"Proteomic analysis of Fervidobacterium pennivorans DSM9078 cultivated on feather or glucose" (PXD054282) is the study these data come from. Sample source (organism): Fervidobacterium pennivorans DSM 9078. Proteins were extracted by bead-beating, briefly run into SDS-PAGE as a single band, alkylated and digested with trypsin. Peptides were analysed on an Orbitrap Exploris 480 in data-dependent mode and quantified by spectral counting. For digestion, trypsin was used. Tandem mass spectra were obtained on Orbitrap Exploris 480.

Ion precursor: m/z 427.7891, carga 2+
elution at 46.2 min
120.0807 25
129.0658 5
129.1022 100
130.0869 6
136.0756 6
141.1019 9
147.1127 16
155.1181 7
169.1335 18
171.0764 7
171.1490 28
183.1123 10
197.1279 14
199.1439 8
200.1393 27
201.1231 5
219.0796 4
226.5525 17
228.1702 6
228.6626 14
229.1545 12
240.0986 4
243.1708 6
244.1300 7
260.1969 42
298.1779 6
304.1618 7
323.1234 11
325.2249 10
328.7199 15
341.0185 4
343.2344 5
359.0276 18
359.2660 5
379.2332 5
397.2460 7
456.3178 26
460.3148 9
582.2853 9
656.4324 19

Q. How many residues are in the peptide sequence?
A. Residues: 8.

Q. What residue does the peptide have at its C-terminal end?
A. K, lysine.

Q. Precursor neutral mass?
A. M = (m/z − 1.00728) × 2 = 853.564 Da.

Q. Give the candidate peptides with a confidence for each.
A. VVPVTVLK (near certain, 99%)

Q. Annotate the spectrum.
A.
- y1-H2O, 129.1022
- y1-NH3, 130.0869
- y1, 147.1127
- a2, 171.1490
- b2, 199.1439
- y2-NH3, 243.1708
- y2, 260.1969
- int PVT, 298.1779
- y6²⁺, 328.7199
- y3, 359.2660
- int VPVT, 397.2460
- y4, 460.3148
- y6, 656.4324

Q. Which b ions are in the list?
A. b2.